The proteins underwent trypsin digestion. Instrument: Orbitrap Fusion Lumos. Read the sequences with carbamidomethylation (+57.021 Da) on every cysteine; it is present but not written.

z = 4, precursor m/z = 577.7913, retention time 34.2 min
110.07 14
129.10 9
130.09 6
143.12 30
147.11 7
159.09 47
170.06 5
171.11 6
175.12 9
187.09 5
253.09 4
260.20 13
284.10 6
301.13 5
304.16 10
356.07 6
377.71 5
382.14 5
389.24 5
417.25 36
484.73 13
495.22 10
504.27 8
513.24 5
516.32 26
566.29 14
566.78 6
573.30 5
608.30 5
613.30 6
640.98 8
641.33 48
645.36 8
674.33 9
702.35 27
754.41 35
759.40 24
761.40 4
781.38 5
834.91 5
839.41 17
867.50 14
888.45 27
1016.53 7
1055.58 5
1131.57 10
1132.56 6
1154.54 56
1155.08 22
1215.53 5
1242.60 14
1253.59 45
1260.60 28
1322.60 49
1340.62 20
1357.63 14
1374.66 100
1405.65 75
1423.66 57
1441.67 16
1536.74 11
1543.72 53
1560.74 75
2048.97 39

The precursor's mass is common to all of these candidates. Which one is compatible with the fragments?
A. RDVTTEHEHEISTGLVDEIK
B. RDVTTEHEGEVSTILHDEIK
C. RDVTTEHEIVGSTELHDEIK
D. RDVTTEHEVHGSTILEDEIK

Choice B (RDVTTEHEGEVSTILHDEIK).

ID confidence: very high, 99%
Peaks accounted for:
mz,ion
147.11,y_1
260.20,y_2
389.24,y_3
504.27,y_4
641.33,y_5
754.41,y_6
377.71,y_6^2
867.50,y_7
1055.58,y_9
573.30,b_5
702.35,b_6
839.41,b_7
484.73,b_8^2
513.24,b_9^2
1253.59,b_11
1340.62,b_12
1441.67,b_13
2048.97,b_18
129.10,y_1-18
130.09,y_1-17
1322.60,b_12-18
1423.66,b_13-18
1536.74,b_14-18
382.14,int(HDE)
495.22,int(LHDE)
Another precursor seems to contribute: GLWNEDKENEVIER/3 at m/z 577.62, with b_2 171.11, y_1 175.12, y_2 304.16, y_3 417.25, y_4 516.32, y_5 645.36, y_6 759.40, y_7 888.45, y_9 1131.57, b_10 1215.53, y_11 1374.66, y_12 1560.74